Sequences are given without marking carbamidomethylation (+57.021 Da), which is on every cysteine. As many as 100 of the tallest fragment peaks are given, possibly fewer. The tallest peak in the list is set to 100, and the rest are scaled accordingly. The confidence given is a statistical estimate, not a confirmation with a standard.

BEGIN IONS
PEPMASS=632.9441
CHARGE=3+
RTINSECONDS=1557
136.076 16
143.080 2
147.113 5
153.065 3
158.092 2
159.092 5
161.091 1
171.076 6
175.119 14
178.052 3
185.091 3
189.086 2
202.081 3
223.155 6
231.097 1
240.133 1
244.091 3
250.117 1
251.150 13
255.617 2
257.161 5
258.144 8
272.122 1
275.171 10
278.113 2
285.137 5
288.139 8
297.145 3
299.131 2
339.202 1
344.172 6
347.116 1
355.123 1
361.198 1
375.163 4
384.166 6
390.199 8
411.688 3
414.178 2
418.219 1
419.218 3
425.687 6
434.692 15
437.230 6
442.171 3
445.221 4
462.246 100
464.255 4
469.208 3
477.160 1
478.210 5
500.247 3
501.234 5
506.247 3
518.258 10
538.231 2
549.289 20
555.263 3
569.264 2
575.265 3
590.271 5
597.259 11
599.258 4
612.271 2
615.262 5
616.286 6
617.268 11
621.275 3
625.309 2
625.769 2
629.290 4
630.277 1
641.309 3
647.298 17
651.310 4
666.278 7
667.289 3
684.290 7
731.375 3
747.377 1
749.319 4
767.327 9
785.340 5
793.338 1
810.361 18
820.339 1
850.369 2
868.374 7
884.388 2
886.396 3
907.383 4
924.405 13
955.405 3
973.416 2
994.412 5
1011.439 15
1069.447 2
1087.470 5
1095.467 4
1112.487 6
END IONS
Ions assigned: [(147.113, "y_1 +K"), (275.171, "y_2 +Q"), (390.199, "y_3 +D"), (518.258, "y_4 +Q"), (647.298, "y_5 +E"), (810.361, "y_6 +Y"), (924.405, "y_7 +N"), (1011.439, "y_8 +S"), (1112.487, "y_9 +T"), (251.150, "b_2 +HL"), (437.230, "b_3 +W"), (597.259, "b_4 +C"), (299.131, "b_4(2+)"), (684.290, "b_5 +S"), (785.340, "b_6 +T"), (886.396, "b_7 +T"), (973.416, "b_8 +S"), (1087.470, "b_9 +N"), (625.769, "b_10(2+) +Y"), (257.161, "y_2-18"), (258.144, "y_2-17"), (500.247, "y_4-18"), (501.234, "y_4-17"), (629.290, "y_5-18"), (630.277, "y_5-17"), (793.338, "y_6-17"), (907.383, "y_7-17"), (994.412, "y_8-17"), (1095.467, "y_9-17"), (419.218, "b_3-18"), (666.278, "b_5-18"), (767.327, "b_6-18"), (384.166, "b_6-18(2+)"), (868.374, "b_7-18"), (434.692, "b_7-18(2+)"), (955.405, "b_8-18"), (478.210, "b_8-18(2+)"), (1069.447, "b_9-18"), (223.155, "a_2"), (569.264, "a_4"), (161.091, "int ST-28"), (171.076, "int ST-18"), (189.086, "int ST"), (202.081, "int SN"), (244.091, "int QD"), (250.117, "int NY-28"), (278.113, "int NY"), (347.116, "int WC"), (136.076, "Y immonium"), (159.092, "W immonium")]
Likeliest peptide: HLWCSTTSNYEQDQK - 99%
Modifications: only the fixed ones
Chemical formula: C80H117N23O29S
Calculated mass: 1895.8108 Da
Intensity explained: 52%
Cleavages seen: 13 of 14
Source protein: Fibronectin (FN1, P02751)
Protein positions: 383-397
Species: Homo sapiens
Specificity: one end was not made by the enzyme
Stretches of unproven order: H1-L2

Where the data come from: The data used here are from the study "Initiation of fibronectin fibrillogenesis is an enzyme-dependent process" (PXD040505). Sampled organism(s): Homo sapiens. Cleavage enzyme: trypsin. Precursor fragmentation: HCD.